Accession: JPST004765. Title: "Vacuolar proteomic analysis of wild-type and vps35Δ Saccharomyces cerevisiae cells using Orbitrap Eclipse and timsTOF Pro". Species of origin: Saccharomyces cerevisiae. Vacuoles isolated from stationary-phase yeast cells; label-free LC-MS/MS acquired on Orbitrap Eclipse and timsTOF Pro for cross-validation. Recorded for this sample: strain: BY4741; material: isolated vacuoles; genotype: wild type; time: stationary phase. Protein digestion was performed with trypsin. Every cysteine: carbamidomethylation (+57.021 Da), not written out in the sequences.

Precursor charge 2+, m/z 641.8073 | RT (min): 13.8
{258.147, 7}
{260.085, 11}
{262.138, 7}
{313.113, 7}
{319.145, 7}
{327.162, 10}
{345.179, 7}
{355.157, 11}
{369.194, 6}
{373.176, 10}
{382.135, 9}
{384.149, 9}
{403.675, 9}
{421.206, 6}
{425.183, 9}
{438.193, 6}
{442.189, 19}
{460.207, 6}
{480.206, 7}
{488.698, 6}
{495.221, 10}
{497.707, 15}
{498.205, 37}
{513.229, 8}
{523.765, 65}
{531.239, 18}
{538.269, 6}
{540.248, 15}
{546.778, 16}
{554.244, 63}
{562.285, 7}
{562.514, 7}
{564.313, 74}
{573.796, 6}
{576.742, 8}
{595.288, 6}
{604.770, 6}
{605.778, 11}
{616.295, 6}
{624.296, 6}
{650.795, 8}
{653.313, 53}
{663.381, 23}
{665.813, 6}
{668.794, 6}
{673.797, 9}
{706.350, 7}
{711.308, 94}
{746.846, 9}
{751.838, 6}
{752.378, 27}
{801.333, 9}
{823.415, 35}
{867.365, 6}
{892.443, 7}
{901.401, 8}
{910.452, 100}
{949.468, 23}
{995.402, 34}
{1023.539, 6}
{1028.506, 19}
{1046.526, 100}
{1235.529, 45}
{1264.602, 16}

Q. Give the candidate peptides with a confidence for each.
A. DGSISAVVYEDK
Match probability: 99%

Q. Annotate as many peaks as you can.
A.
- 260.085: b3
- 262.138: y2
- 345.179: a4
- 355.157: b4-H2O
- 373.176: b4
- 442.189: b5-H2O
- 460.207: b5
- 513.229: b6-H2O
- 531.239: b6
- 546.778: y10-H2O^2+
- 554.244: y4
- 653.313: y5
- 752.378: y6
- 823.415: y7
- 892.443: b9
- 910.452: y8
- 1023.539: y9

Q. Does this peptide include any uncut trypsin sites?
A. No, none.

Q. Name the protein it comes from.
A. Fumarate reductase 1 (FRD1, P32614), residues 170 to 181.

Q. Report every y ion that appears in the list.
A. y2, y4, y5, y6, y7, y8 and y9.